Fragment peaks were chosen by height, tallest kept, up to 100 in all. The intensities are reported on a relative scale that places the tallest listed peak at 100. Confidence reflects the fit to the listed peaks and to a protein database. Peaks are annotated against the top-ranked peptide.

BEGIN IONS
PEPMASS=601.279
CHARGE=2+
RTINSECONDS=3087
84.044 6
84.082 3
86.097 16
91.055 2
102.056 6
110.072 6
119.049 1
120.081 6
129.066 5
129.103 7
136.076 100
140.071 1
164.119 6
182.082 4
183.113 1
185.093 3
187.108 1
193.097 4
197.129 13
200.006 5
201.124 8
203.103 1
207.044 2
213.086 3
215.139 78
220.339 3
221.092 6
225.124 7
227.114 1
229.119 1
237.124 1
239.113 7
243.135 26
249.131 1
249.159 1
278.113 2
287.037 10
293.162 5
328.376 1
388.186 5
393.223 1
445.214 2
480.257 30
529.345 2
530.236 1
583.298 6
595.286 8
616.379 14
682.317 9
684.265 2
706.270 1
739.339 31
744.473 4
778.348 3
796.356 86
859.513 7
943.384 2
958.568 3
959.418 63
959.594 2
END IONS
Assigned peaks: 237.124 = y2 +FA | 393.223 = y3 +R | 480.257 = y4 +S | 595.286 = y5 +D | 682.317 = y6 +S | 739.339 = y7 +G | 796.356 = y8 +G | 959.418 = y9 +Y | 243.135 = b2 +EI | 778.348 = y8-H2O | 225.124 = b2-H2O | 388.186 = b3-H2O | 445.214 = b4-H2O | 102.056 = a1 | 215.139 = a2 | 193.097 = int YG-CO | 221.092 = int YG | 278.113 = int YGG | 84.044 = imm(E-H2O) | 86.097 = imm(L/I) | 120.081 = imm(F) | 136.076 = imm(Y)
Ranking:
  EIYGGSDSRFA | almost certain, 99%
PTMs: none | Formula: C52H76N14O19 | Calculated mass: 1200.5411 Da | Intensity explained: 77% | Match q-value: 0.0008 | Organism: Homo sapiens | Neutral mass: 1200.543 Da | Residues whose order the peaks leave open: E1-I2, F10-A11

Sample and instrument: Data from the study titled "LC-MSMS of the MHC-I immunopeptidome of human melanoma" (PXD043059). Sample origin: Homo sapiens. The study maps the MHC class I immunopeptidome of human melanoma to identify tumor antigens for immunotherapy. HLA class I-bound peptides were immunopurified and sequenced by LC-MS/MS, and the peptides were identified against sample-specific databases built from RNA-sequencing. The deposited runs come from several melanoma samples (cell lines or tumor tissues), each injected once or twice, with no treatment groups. Which protease was used? None; the peptides were measured undigested. The mass spectrometer was orbitrap.